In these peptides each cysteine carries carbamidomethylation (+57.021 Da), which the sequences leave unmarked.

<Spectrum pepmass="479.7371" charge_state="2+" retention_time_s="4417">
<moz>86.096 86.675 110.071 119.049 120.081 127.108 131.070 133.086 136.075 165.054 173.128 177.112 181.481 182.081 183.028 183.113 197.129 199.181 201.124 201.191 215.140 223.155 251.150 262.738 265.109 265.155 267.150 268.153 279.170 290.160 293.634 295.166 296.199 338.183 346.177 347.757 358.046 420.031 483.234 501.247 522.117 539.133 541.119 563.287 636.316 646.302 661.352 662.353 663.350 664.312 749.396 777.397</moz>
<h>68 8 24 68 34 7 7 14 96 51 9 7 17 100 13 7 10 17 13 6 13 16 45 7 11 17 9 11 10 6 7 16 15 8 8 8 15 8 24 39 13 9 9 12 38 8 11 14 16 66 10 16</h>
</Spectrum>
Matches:
  LWSNYLY 0.70
Neutral mass: 957.460 Da
Fragment assignments:
86.096	L/I immonium
136.075	Y immonium
182.081	y1
295.166	y2
483.234	b4-H2O
501.247	b4
636.316	a5
646.302	b5-H2O
664.312	b5
749.396	a6
777.397	b6

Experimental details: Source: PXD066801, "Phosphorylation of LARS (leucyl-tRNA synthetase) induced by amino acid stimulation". The sample was prepared from Homo sapiens. Experimental condition: strain: HEK293T; material: cells; genotype: overexpression of FLAG-tagged LARS; extract: anti-FLAG affinity purification, in-gel digest of LARS band. Peptides were produced with trypsin as the protease. The measurements were made on Orbitrap Eclipse.